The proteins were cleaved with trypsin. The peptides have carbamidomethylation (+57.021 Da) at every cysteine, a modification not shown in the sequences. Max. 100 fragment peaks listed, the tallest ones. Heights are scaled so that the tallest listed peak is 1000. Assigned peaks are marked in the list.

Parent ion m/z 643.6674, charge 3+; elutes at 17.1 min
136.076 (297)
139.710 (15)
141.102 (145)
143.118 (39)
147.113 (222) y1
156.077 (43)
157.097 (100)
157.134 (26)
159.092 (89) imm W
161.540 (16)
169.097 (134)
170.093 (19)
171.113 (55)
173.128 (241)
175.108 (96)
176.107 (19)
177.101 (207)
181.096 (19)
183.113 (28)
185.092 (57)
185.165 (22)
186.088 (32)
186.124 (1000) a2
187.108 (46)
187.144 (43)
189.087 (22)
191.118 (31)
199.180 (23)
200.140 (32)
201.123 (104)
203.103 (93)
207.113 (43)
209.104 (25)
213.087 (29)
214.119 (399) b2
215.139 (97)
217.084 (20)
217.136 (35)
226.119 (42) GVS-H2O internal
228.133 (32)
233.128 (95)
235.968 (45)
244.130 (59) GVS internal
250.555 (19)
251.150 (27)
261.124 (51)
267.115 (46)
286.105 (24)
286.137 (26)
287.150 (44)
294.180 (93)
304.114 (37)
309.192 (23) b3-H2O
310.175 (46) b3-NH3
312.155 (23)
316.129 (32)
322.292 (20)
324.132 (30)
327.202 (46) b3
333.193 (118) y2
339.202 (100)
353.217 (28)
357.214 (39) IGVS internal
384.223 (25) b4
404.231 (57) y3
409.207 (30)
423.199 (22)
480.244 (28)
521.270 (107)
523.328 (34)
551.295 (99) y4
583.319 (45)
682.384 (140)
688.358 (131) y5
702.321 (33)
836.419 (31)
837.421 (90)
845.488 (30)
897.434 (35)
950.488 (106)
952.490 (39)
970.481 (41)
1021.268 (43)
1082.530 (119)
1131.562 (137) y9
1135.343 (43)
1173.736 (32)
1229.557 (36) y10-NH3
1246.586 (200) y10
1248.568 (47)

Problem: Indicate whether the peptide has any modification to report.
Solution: Modifications to report: none.

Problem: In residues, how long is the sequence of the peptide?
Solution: 17 residues in total.

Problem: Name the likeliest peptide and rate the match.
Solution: NVIGVSIDSEQVHFAWK (firm)

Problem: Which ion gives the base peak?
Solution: That's a2 at m/z 186.124, in other words the first 2 residues (NV), charge 1+, minus CO.